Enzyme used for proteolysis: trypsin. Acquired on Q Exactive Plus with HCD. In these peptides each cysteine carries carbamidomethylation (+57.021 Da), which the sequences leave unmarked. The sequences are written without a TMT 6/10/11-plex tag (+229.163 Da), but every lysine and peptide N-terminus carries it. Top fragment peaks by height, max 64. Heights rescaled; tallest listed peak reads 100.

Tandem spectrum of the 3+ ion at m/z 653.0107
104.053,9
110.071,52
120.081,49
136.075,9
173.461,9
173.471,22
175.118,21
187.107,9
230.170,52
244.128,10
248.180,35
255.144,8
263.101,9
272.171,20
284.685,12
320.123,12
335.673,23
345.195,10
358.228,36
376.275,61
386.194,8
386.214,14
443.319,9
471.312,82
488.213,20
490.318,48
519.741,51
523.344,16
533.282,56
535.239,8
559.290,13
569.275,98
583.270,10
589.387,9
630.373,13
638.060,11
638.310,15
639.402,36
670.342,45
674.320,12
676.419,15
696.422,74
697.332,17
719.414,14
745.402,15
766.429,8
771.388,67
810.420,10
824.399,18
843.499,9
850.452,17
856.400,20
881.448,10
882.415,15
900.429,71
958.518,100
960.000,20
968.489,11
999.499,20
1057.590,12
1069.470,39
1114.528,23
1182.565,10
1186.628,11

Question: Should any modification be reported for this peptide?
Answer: No modification to report.

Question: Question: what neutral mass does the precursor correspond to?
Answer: Evaluating 3 × (m/z − 1.00728) gives 1956.010 Da.

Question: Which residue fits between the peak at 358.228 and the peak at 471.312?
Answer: That is a gap of 113.084, so it matches leucine or isoleucine (L/I) (residue mass 113.084).

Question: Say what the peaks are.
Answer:
110.07	imm. H
120.08	imm. F
175.12	y1
230.17	intact tag
255.14	y2-NH3
263.10	internal FD
272.17	y2
320.12	internal GFD
335.67	y5++
358.23	b1
386.19	y6++
386.21	y3
443.32	a2
471.31	b2
488.21	internal PAGFD
533.28	y4
639.40	b4
670.34	y5
696.42	b5
771.39	y6
882.42	y7-H2O
900.43	y7
958.52	b7
999.50	y8
1057.59	b8
1114.53	y9
1186.63	b9

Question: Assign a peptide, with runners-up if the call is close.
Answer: QLPAGFDVETHFNPR
Assignment confidence: 0.99

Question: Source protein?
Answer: Monooxygenase-like protein (CTHT_0073970, G0SHZ9, Chaetomium thermophilum), residues 281 to 295.

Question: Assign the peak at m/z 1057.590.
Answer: The peak at m/z 1057.590 comes from b8, that is, the first 8 residues (QLPAGFDV), charge 1+.